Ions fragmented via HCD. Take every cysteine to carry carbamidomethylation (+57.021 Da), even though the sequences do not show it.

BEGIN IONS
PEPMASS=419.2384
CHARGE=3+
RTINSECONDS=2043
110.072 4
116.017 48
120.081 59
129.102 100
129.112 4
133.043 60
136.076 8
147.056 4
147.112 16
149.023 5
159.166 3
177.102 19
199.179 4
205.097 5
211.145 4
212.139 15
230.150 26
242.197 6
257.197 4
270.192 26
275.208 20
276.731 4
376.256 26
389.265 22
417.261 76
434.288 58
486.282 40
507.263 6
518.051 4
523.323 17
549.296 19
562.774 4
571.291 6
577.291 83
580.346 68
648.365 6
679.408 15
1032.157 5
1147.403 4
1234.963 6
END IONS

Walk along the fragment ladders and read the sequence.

The precursor, m/z 419.2384 with charge state 3+, has neutral mass 1254.693 Da.

y series, read from the C-terminus, beginning at water plus a proton (19.018):
y1 147.112: +128.094 = K
y2 275.208: +128.096 = K
y3 376.256: +101.048 = T
y4 523.323: +147.067 = F
y5 580.346: +57.023 = G
y6 679.408: +99.062 = V
Spacing between the final y ion and MH+: 576.29 = an open gap

For the b series, read from the N-terminus and start from a proton (1.007):
b2 270.192: +269.185 = a gap, perhaps L/I + R
b3 417.261: +147.069 = F
b4 577.291: +160.030 = C(+57.02)

Reading, N- to C-terminus: [gap 269.185]FCVGFTKK (unresolved stretches are given as masses).

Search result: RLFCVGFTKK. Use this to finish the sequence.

- RL: calculated 269.185, observed 269.185
The peptide's calculated mass is 1254.691 Da.

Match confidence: firm, 99%
What each peak is: 147.112 (y(1)) | 275.208 (y(2)) | 376.256 (y(3)) | 523.323 (y(4)) | 580.346 (y(5)) | 679.408 (y(6)) | 270.192 (b(2)) | 417.261 (b(3)) | 577.291 (b(4)) | 129.102 (y(1)-H2O) | 257.197 (y(2)-H2O) | 129.112 (a(1)) | 242.197 (a(2)) | 389.265 (a(3)) | 549.296 (a(4)) | 177.102 (GF-CO internal) | 205.097 (GF internal) | 212.139 (TK-H2O internal) | 230.150 (TK internal) | 120.081 (Imm-F) | 133.043 (Imm-C(cam))